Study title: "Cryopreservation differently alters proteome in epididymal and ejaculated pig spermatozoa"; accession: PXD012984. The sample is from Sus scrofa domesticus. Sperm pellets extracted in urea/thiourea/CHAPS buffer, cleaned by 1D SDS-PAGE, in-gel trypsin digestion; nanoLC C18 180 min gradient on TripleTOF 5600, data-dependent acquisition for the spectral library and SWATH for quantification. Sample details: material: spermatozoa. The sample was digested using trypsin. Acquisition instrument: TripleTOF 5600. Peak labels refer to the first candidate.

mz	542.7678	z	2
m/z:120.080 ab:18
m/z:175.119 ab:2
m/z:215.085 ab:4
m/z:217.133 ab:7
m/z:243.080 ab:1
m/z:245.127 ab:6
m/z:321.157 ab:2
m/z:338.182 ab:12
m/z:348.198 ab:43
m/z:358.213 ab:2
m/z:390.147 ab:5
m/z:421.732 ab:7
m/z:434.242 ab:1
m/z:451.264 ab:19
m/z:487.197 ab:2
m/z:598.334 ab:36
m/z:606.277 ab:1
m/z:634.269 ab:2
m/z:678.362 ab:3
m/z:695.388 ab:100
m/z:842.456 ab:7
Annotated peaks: y1 175.119, y2 338.182, y3 451.264, y4 598.334, b4 487.197, b5 634.269, y2-NH3 321.157, y3-NH3 434.242, a5 606.277, F immonium 120.080
Leading candidate: EVEEFLYR, 98%
PTMs: none | Mass error: -2.4 ppm | Intensity explained: 34% | Bonds covered: 4 of 7 | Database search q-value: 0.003 | Order not fixed by the main ion series: E1-E4